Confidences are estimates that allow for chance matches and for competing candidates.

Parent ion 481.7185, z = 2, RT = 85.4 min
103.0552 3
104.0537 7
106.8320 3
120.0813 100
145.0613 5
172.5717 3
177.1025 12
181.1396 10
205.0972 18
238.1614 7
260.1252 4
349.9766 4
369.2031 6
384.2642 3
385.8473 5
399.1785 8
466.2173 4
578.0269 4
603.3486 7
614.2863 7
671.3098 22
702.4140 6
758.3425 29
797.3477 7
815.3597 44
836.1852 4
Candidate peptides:
1. FGSGMNMGR(+6.02), almost certain
Modifications: a heavy SILAC label on R9
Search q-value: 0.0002
Protein: Heterogeneous nuclear ribonucleoprotein M (HNRNPM, P52272)
Taxon: Homo sapiens
Annotated peaks: 181.14 (y1), 238.16 (y2), 369.20 (y3), 614.29 (y5), 671.31 (y6), 758.34 (y7), 815.36 (y8), 205.10 (b2), 466.22 (y4-NH3), 797.35 (y8-H2O), 399.18 (y8-H2O^2), 177.10 (a2), 145.06 (internal GS), 104.05 (imm. M), 120.08 (imm. F)

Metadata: Source organism: Homo sapiens. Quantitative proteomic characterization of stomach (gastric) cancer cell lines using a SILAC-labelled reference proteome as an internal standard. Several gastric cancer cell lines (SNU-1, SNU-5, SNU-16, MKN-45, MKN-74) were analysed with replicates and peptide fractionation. Digestion: trypsin. Fragmentation was carried out by HCD, with Q Exactive as the instrument.